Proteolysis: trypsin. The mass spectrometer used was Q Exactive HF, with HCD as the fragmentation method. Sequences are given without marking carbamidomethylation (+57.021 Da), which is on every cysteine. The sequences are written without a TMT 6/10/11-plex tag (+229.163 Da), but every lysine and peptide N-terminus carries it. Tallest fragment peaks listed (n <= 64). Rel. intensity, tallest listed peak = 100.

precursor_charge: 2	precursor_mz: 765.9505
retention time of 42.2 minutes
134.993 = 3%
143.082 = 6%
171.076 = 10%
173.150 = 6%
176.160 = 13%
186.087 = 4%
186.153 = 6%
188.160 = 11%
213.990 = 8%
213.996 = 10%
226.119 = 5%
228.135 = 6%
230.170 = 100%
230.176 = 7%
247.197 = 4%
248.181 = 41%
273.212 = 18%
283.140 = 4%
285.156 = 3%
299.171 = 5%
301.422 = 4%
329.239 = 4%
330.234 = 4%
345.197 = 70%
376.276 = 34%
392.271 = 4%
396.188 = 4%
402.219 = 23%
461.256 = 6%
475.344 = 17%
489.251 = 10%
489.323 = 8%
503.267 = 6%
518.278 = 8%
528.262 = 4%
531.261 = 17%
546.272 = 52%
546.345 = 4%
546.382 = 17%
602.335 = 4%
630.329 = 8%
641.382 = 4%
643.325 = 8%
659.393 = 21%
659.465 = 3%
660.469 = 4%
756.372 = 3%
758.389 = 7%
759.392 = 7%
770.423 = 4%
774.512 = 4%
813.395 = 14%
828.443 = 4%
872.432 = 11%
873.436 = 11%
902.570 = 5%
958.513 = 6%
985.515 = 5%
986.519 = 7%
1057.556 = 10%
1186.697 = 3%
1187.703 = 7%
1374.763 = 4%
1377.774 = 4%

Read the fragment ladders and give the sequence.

A precursor at m/z 765.9505 with charge 2+ means a neutral mass of 1529.886 Da.

The y-ion series, read from the C-terminus, with a start of 19.018 (water plus a proton):
y1 376.276: +357.258 = K(+229.16)
y2 475.344: +99.068 = V
y3 546.382: +71.038 = A
y4 659.465: +113.083 = L/I
y 1186.697: +527.232 = an open gap
Remaining mass between the last y ion and MH+: 344.20 = perhaps D, after taking off the terminal +229.16

b series, N-terminal end first, starting from the mass of a proton (1.007):
b1 345.197: +344.190 = perhaps D, after taking off the terminal +229.16
b2 402.219: +57.022 = G
b3 531.261: +129.042 = E
b4 630.329: +99.068 = V
b5 758.389: +128.060 = Q
b6 872.432: +114.043 = N
b7 985.515: +113.083 = L/I
From the last b ion to the whole peptide (MH+ - H2O): 527.37 = an open gap

Combined: (344.190 Da)GEVQNLAVK. These steps give only the mass of each gap. L stands for leucine or isoleucine, which have the same mass.

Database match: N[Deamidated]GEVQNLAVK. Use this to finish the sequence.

344.190 Da is [TMT6plex]-N[Deamidated], whose residues add up to 344.190.
Its calculated mass is 1529.882 Da, and the precursor gives 1529.886.

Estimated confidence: very high
Peak labels: 376.276 = y1, 475.344 = y2, 546.382 = y3, 659.465 = y4, 1186.697 = y9, 345.197 = b1, 402.219 = b2, 531.261 = b3, 630.329 = b4, 758.389 = b5, 872.432 = b6, 985.515 = b7, 503.267 = a3, 602.335 = a4, 299.171 = internal NLA, 230.170 = whole tag, 873.436 = b6+i